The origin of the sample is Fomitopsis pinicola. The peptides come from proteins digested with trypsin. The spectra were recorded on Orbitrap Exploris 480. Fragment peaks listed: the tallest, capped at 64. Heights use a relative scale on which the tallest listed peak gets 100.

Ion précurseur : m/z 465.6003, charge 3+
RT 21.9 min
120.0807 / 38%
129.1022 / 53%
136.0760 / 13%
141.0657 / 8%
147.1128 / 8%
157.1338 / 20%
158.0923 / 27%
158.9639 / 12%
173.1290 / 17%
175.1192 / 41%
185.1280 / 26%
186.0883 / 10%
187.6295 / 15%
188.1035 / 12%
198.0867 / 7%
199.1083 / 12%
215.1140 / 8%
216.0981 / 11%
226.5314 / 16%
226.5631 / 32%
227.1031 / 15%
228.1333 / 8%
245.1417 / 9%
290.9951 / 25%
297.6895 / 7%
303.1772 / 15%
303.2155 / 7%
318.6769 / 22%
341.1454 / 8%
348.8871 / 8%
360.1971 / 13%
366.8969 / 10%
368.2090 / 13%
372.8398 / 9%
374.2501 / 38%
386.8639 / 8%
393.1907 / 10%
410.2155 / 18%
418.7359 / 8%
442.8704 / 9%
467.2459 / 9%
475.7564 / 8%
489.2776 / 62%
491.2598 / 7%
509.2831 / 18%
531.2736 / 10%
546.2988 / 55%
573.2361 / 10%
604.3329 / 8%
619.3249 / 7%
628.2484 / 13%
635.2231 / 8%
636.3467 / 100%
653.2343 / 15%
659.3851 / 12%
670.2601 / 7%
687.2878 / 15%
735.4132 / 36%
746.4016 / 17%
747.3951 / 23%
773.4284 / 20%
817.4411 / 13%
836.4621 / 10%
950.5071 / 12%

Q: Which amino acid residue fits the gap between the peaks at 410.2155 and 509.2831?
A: The spacing comes out at 99.0676. That corresponds to valine (V), residue mass 99.0684.

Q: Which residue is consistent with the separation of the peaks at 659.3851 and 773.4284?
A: Taking the difference yields 114.0433, in agreement with asparagine (N), residue mass 114.0429.

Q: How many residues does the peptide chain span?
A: Peptide length = 14 residues.

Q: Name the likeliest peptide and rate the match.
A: KSGHVINLGSVAGR (confident)

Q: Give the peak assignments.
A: 158.09 y1-NH3, 175.12 y1, 199.11 b2-NH3, 215.11 y2-NH3, 228.13 int(VAG), 245.14 y5^2, 303.18 y3, 360.20 b7-NH3^2, 393.19 b4-NH3, 410.22 b4, 489.28 y5, 509.28 b5, 546.30 y6, 659.39 y7, 773.43 y8

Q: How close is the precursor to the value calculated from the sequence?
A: Against the calculated m/z of 465.6003, the error is +0.1 ppm.

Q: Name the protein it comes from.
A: NAD-binding protein (FOMPIDRAFT_158881, S8ELN7, Fomitopsis schrenkii), residues 176 to 189.

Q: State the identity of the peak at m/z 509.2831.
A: The peak at m/z 509.2831 belongs to b5, i.e. the first 5 residues (KSGHV), charge 1+.

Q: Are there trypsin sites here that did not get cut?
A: After K1; 1 in total.